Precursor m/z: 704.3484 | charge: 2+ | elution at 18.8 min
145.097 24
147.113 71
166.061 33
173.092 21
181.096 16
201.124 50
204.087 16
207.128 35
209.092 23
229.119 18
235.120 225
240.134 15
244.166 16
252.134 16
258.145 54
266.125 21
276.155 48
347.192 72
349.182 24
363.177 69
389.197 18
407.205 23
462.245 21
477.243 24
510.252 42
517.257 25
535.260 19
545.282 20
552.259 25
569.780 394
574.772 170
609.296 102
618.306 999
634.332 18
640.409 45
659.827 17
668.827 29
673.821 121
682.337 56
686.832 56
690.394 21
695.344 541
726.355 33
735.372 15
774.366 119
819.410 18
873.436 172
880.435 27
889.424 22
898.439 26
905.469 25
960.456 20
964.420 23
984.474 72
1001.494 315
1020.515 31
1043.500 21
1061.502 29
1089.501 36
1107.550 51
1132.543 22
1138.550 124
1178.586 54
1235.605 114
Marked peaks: 147.113 (y1); 276.155 (y2); 347.192 (y3); 510.252 (y4); 774.366 (y6); 873.436 (y7); 1001.494 (y8); 1138.550 (y9); 569.780 (y9++); 1235.605 (y10); 618.306 (y10++); 668.827 (y11++); 173.092 (b2); 407.205 (b4); 535.260 (b5); 634.332 (b6); 735.372 (b7); 898.439 (b8); 1061.502 (b9); 1132.543 (b10); 258.145 (y2-H2O); 984.474 (y8-NH3); 609.296 (y10-H2O++); 659.827 (y11-H2O++); 252.134 (b3-H2O); 389.197 (b4-H2O); 517.257 (b5-H2O); 880.435 (b8-H2O); 1043.500 (b9-H2O); 145.097 (a2); 695.344 (p-H2O++); 201.124 (internal VT); 235.120 (internal PH); 266.125 (internal HQ); 363.177 (internal PHQ); 462.245 (internal PHQV); 726.355 (internal PHQVTY)
Best hit: ATPHQVTYYAEK - near certain, 99%
Modifications: none; Molecular formula: C64H94N16O20; Theoretical neutral mass: 1406.6830 Da; Error: -0.6 ppm; Matched intensity: 80%; Bonds covered: 11 of 11; Observed mass: 1406.682 Da

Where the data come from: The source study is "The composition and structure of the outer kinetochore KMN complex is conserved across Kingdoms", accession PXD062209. Material from Arabidopsis thaliana was analysed. Protease: trypsin. Instrument of acquisition: Q Exactive.